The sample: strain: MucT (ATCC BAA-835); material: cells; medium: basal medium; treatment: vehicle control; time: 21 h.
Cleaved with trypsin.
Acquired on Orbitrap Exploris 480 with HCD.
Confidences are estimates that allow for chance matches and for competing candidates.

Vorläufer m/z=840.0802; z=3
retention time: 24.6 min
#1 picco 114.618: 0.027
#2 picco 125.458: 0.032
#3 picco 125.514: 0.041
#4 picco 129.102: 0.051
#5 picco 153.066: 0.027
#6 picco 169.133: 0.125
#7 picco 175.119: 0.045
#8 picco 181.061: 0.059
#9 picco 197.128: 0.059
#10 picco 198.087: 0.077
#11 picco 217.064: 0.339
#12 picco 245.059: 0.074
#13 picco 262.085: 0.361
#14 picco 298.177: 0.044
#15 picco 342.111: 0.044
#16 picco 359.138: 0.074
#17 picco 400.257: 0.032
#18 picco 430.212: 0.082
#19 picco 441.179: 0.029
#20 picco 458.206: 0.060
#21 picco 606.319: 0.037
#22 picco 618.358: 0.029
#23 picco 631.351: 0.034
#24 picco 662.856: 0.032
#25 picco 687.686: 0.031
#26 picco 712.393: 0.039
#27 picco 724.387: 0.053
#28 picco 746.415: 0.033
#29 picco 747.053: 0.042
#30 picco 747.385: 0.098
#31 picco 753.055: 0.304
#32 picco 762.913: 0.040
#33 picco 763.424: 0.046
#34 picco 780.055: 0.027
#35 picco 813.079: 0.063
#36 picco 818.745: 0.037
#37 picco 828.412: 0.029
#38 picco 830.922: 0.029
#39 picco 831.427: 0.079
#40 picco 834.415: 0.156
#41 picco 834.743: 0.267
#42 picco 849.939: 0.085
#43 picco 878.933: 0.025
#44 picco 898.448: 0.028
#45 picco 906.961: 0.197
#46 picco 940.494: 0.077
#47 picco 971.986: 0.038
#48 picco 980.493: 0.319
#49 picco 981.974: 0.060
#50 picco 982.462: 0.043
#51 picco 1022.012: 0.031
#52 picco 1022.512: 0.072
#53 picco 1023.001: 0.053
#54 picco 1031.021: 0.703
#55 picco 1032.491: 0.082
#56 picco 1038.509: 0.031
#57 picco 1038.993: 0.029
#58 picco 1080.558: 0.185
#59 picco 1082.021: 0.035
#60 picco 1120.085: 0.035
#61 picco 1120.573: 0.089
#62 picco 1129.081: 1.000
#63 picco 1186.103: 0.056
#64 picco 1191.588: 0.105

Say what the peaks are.
* 169.133 = internal PV-CO
* 175.119 = y1
* 197.128 = internal PV
* 198.087 = b2-CH4SO
* 245.059 = b2-NH3
* 262.085 = b2
* 298.177 = internal PVT
* 342.111 = b3-NH3
* 359.138 = b3
* 430.212 = a4
* 441.179 = b4-NH3
* 458.206 = b4
* 606.319 = y11²⁺
* 618.358 = y6
* 662.856 = y12²⁺
* 712.393 = y13²⁺
* 746.415 = y7
* 753.055 = y20³⁺
* 762.913 = y14²⁺
* 818.745 = prec-CH4SO³⁺
* 834.415 = prec-NH3³⁺
* 834.743 = prec-NH3³⁺ isotope
* 849.939 = y15²⁺
* 898.448 = y16-NH3²⁺
* 906.961 = y16²⁺
* 940.494 = y9
* 971.986 = y17-NH3²⁺
* 980.493 = y17²⁺
* 1022.012 = y18-H2O²⁺
* 1022.512 = y18-NH3²⁺
* 1031.021 = y18²⁺
* 1080.558 = y19²⁺
* 1120.085 = y20-H2O²⁺
* 1120.573 = y20-NH3²⁺
* 1129.081 = y20²⁺
* 1186.103 = y21²⁺

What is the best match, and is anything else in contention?
M[+15.9949]NPVTFNC[+71.0371]TVLRDGHQSLAATR [0.90]